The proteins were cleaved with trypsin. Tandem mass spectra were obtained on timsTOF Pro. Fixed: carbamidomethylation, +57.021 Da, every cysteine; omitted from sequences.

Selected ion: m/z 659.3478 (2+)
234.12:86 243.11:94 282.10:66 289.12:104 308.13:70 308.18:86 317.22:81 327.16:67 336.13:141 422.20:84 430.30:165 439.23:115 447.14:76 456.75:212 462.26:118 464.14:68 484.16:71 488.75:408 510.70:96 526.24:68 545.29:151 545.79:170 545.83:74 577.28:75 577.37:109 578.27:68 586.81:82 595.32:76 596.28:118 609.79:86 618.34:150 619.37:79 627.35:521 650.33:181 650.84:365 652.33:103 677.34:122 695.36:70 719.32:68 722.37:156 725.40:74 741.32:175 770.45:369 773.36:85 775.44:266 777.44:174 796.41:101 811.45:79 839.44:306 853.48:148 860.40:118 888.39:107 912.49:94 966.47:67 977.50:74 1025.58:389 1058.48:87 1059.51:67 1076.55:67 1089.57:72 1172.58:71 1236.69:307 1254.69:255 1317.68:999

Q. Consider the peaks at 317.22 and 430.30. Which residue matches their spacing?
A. The peaks are 113.08 apart, matching leucine or isoleucine (L/I) with residue mass 113.08.

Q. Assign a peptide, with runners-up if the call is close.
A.
* EVLHDM[Oxidation]FLGLK (0.99)

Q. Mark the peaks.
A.
| m/z | ion |
|---|---|
| 317.22 | y3 |
| 430.30 | y4 |
| 456.75 | y8-64^2 |
| 488.75 | y8^2 |
| 545.29 | y9^2 |
| 545.79 | y9^2 isotope |
| 577.28 | b10-18^2 |
| 577.37 | y5 |
| 627.35 | precursor-64^2 |
| 650.33 | precursor-18^2 |
| 650.84 | precursor-17^2 |
| 741.32 | b6 |
| 775.44 | y7-64 |
| 839.44 | y7 |
| 860.40 | a7 |
| 888.39 | b7 |
| 912.49 | y8-64 |
| 1058.48 | b9 |
| 1089.57 | y9 |
| 1317.68 | precursor |

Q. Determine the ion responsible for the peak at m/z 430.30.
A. You are looking at y4 at m/z 430.30, which corresponds to the last 4 residues (LGLK), charge 1+.

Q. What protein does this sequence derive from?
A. Apolipoprotein B-100 isoform X1 (apobb.1, A0A1S3M8X5, Salmo salar), residues 3511 to 3521; number of other genes with the same peptide: 2.

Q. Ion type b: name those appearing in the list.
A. b6, b7 and b9.

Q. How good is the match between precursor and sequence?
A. The calculated value is m/z 659.3472, and the resulting error is +0.9 ppm.